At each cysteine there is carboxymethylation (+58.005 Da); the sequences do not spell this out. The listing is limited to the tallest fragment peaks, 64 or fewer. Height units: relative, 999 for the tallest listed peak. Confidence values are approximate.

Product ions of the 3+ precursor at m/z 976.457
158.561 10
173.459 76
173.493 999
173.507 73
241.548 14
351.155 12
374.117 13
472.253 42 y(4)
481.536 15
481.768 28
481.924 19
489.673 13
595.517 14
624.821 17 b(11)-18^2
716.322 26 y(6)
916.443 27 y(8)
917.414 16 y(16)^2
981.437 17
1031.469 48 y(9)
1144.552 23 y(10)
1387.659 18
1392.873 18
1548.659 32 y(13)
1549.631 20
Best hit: YPNKYESVIATLCENLDSLDEPEAR (probable, 90%)
Modifications: only the fixed ones
Chemical formula: C126H195N31O47S
Monoisotopic mass: 2926.3542 Da
Intensity explained: 15%
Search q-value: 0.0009
Observed mass: 2926.349 Da

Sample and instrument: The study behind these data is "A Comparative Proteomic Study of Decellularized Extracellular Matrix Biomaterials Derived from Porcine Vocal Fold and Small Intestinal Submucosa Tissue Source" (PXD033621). Sample origin: Sus scrofa. Enzyme: trypsin. The instrument was Orbitrap Fusion.